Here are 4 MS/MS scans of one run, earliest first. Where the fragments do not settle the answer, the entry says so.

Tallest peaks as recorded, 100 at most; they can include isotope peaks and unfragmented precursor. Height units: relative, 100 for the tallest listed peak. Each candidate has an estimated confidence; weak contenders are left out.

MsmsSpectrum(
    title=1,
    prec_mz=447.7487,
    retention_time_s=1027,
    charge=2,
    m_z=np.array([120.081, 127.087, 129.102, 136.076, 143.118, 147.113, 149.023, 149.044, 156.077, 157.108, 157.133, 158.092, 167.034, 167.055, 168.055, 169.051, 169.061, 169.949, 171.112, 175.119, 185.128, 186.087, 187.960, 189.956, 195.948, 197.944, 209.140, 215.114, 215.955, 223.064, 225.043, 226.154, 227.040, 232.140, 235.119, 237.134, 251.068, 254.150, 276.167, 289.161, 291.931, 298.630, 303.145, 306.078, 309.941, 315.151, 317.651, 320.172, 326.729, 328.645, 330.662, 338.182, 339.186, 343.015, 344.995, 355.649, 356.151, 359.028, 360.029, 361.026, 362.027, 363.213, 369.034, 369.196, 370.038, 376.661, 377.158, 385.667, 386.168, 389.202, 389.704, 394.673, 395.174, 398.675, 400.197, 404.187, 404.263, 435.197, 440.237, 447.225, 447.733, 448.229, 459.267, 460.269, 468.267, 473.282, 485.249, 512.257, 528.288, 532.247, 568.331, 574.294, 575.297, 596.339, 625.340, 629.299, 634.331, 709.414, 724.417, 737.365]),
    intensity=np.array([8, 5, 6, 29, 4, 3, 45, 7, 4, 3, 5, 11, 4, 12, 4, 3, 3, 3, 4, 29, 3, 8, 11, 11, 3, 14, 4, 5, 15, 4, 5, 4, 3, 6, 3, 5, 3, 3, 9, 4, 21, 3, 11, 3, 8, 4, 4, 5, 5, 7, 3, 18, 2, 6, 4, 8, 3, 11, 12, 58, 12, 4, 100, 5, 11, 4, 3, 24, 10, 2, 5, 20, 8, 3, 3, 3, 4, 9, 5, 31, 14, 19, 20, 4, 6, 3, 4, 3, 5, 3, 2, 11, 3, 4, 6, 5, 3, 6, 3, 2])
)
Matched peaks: [(175.119, "y_1"), (232.140, "y_2"), (369.196, "y_3"), (468.267, "y_4"), (709.414, "y_6"), (186.087, "b_2"), (157.108, "y_1-18"), (215.114, "y_2-17"), (169.061, "b_2-17"), (158.092, "a_2")]
Best match: GQLQVHGR (confidence 65%)

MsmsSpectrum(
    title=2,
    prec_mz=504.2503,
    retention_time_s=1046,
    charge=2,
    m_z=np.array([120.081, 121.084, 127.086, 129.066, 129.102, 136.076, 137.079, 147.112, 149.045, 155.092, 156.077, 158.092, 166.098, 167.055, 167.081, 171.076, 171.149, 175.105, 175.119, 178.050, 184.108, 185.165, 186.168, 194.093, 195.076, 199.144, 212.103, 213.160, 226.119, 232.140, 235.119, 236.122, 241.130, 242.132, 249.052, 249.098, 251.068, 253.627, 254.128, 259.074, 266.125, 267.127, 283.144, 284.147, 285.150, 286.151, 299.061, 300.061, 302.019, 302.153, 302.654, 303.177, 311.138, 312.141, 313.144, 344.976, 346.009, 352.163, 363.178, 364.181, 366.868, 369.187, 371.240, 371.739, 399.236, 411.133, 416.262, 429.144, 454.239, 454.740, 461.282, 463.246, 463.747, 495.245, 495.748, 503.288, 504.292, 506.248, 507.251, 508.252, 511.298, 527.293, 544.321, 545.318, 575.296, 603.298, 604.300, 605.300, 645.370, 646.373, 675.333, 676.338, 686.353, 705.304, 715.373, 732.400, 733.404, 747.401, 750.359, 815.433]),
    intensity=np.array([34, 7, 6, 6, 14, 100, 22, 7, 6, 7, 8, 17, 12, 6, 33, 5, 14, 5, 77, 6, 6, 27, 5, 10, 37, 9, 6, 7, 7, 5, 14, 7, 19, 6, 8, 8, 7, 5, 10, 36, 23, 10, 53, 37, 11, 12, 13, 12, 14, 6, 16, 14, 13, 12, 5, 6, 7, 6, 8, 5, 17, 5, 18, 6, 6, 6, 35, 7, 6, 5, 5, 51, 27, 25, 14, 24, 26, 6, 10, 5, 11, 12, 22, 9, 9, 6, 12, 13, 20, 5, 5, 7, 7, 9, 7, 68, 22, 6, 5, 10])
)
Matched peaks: [(175.119, "y_1"), (303.177, "y_2"), (416.262, "y_3"), (544.321, "y_4"), (645.370, "y_5"), (732.400, "y_6"), (158.092, "y_1-17"), (286.151, "y_2-17"), (399.236, "y_3-17"), (527.293, "y_4-17"), (715.373, "y_6-17"), (815.433, "y_7-64"), (212.103, "b_2-64"), (259.074, "b_2-17"), (495.245, "p-18^2"), (495.748, "p-18^2 13C"), (646.373, "y_5 13C"), (733.404, "y_6 13C")]
Best match: QM[Oxidation]STQLQR (confidence 98%)

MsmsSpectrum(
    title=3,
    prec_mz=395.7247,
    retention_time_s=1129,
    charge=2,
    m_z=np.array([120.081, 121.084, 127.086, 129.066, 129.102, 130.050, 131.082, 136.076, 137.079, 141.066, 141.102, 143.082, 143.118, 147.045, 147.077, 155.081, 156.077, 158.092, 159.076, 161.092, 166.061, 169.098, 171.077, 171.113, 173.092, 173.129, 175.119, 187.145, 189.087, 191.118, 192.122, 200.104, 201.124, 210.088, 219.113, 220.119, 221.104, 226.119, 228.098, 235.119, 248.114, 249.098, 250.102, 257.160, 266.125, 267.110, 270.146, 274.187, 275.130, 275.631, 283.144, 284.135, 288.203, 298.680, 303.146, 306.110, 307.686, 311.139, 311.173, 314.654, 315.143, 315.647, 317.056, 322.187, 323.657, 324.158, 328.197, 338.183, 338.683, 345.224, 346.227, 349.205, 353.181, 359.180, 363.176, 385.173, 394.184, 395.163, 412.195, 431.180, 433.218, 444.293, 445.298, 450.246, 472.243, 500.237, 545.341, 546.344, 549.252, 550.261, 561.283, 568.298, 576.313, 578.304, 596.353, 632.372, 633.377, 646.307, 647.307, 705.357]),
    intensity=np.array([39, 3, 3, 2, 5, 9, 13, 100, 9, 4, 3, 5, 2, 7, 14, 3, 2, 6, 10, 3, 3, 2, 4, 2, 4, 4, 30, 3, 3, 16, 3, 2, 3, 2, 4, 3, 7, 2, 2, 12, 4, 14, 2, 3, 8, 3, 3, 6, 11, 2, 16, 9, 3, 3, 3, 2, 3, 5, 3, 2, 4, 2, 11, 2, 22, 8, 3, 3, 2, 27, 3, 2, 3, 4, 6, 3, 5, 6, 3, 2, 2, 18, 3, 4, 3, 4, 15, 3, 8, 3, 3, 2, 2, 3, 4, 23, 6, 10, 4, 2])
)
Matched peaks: [(175.119, "y_1"), (274.187, "y_2"), (345.224, "y_3"), (444.293, "y_4"), (545.341, "y_5"), (632.372, "y_6"), (159.076, "b_2"), (158.092, "y_1-17"), (257.160, "y_2-17"), (328.197, "y_3-17"), (307.686, "y_6-18^2"), (141.066, "b_2-18"), (228.098, "b_3-18"), (131.082, "a_2"), (346.227, "y_3 13C"), (445.298, "y_4 13C"), (546.344, "y_5 13C"), (633.377, "y_6 13C")]
Best match: GTSTVAVR (confidence 95%)

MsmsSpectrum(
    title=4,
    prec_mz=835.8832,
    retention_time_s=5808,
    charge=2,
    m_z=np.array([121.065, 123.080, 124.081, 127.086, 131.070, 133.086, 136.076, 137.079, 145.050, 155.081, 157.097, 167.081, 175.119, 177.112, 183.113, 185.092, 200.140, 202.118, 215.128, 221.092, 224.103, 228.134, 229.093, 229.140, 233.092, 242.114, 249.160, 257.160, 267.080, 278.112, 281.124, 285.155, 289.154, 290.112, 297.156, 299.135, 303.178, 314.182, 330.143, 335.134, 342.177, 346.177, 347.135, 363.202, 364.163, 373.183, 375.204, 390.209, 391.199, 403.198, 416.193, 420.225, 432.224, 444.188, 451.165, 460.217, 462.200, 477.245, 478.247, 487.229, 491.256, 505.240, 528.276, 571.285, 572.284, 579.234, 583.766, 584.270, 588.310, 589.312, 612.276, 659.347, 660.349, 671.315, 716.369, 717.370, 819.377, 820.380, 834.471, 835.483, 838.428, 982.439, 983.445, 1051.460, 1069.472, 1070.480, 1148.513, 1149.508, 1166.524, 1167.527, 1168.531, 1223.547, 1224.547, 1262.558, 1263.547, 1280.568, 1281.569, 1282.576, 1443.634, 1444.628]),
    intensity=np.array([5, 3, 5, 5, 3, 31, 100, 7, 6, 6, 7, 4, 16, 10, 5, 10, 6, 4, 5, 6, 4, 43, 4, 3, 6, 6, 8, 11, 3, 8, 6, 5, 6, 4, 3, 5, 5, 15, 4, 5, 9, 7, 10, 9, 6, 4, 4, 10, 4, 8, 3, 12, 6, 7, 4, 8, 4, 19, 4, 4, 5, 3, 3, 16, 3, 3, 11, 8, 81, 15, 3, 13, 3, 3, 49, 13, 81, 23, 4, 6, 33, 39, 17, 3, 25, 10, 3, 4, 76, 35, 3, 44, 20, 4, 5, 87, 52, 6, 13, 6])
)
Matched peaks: -
Best match: no peptide assigned

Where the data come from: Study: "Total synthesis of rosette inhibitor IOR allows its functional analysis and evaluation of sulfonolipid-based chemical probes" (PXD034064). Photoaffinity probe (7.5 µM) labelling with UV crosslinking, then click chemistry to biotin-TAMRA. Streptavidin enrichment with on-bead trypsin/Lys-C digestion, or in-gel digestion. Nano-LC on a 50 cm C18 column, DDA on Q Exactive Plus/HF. Digestion protease: trypsin.